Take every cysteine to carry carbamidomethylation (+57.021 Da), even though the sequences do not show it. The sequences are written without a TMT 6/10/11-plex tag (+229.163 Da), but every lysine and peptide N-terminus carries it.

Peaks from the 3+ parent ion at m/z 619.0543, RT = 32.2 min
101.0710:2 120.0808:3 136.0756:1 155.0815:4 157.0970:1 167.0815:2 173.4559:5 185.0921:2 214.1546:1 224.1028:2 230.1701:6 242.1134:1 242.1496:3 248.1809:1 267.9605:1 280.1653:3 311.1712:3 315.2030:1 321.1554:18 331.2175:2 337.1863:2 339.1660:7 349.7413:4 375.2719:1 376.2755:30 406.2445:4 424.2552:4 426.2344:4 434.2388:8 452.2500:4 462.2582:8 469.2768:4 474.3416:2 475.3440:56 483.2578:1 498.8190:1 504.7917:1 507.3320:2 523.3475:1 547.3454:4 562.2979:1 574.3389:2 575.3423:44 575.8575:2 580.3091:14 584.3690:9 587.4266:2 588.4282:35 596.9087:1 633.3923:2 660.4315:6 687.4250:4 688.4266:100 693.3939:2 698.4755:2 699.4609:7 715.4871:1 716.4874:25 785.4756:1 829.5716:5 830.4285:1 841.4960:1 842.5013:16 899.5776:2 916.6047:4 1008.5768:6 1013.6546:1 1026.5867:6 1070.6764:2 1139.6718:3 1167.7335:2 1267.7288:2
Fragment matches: 376.28 y1; 475.34 y2; 588.43 y3; 716.49 y4; 829.57 y5; 916.60 y6; 1013.65 y7; 507.33 y7^2+; 1070.68 y8; 1167.73 y9; 584.37 y9^2+; 331.22 b1; 462.26 b2; 575.34 b3; 688.43 b4; 785.48 b5; 842.50 b6; 1026.59 b8; 1139.67 b9; 1267.73 b10; 698.48 y4-18; 699.46 y4-17; 899.58 y6-17; 498.82 y7-17^2+; 575.86 y9-17^2+; 1008.58 b8-18; 547.35 a3; 660.43 a4; 155.08 int(PG); 157.10 int(PS-28); 167.08 int(PS-18); 185.09 int(PS); 214.15 int(LQ-28); 224.10 int(GPS-18); 242.11 int(GPS); 242.15 int(LQ); 339.17 int(PGPS); 426.23 int(PSLQ); 452.25 int(PGPSL); 580.31 int(PGPSLQ); 101.07 imm Q; 230.17 whole tag
Hits:
1. TMLIPGPSLQIVK [99%]
Molecular formula: C80[13C]8H153N17[15N]2O21S
Theoretical neutral mass: 1854.1418 Da
Intensity explained: 84%
Backbone bonds with an ion: 12 of 12
Protein: Spermatogenesis-associated protein 31H1 (SPATA31H1, Q68DN1)
Organism: Homo sapiens
Order not shown by the fragments: none

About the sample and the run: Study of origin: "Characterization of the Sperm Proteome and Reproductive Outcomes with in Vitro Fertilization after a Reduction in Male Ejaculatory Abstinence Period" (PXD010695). The biological material was derived from Homo sapiens. Sample conditions: material: sperm from semen; clinical group: normal. Peptides were produced with trypsin as the protease. MS/MS on Orbitrap Fusion, fragmentation by HCD.